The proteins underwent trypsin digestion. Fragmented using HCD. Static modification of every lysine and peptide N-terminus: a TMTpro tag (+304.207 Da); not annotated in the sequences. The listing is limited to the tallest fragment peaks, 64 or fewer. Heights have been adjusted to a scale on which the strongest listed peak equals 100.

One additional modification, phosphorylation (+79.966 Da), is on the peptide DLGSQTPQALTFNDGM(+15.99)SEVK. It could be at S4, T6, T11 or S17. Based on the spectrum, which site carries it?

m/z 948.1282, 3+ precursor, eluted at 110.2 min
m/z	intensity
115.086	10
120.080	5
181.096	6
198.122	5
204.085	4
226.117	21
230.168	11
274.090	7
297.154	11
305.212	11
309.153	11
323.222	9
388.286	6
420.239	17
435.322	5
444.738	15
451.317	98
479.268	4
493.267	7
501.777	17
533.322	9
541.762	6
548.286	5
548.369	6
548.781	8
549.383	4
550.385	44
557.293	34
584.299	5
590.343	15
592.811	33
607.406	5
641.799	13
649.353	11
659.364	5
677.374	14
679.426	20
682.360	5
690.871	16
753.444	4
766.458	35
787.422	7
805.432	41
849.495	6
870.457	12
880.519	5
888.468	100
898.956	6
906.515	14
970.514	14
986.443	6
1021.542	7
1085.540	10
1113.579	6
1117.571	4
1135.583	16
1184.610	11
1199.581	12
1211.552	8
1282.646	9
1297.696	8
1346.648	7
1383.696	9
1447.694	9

b4 at 677.374 and b5 at 805.432: consistent with T6, not with S4. The signal assigned to b6 at 986.443, b8 at 1211.552 and y10 at 1447.694 is compatible with T6 and not with T11. A modification at T6 accounts for y4 at 766.458, y6 at 970.514 and y8 at 1199.581, whereas one at S17 does not. Site: T6. Peptide: DLGSQT(+79.97)PQALTFNDGM(+15.99)SEVK.

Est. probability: 0.99
Annotated peaks: b6-H3PO4 = 888.468; y1 = 451.317; y2 = 550.385; b5 = 805.432; y4 = 766.458; internal PQ = 226.117; y3 = 679.426; b1 = 420.239; y8-CH4SO = 1135.583; b3 = 590.343; y6 = 970.514; b4 = 677.374; y6-CH4SO = 906.515; y8 = 1199.581; cleaved tag = 305.212; internal PQA = 297.154; b9-H3PO4 = 1184.610; y7 = 1085.540; y10-CH4SO = 1383.696; b2 = 533.322; y9-CH4SO = 1282.646; y10 = 1447.694; b10-H3PO4 = 1297.696; b8 = 1211.552; y7-CH4SO = 1021.542; y9 = 1346.648; b5-H2O = 787.422; b8-H3PO4 = 1113.579; b6 = 986.443; y5-CH4SO = 849.495; b4-H2O = 659.364; internal PQ-CO = 198.122; Imm-F = 120.080